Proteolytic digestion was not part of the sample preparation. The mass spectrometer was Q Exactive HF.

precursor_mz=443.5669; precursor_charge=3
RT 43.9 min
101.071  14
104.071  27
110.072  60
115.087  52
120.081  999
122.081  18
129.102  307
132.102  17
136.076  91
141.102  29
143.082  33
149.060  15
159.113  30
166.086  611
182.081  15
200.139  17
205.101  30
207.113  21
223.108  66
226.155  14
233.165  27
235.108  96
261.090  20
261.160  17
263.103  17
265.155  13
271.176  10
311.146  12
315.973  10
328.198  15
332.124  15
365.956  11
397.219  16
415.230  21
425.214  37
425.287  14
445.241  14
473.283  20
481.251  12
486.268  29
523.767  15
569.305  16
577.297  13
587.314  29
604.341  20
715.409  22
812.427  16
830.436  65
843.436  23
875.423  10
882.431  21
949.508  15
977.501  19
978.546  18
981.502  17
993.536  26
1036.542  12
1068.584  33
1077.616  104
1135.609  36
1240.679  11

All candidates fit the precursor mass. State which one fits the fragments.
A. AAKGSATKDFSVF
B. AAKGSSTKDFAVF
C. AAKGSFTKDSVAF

Answer: A

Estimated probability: 99%
Assigned peaks:
120.08  imm(F)
166.09  y1
235.11  int FS
830.44  b9
115.09  a2
143.08  b2
587.31  b7
486.27  b6
715.41  b8
415.23  b5
207.11  int FS-28
977.50  b10
263.10  int DF
200.14  int AK
812.43  b9-18
569.31  b7-18
397.22  b5-18
523.77  b11-18(2+)
328.20  b4
949.51  a10
265.16  y2
271.18  b3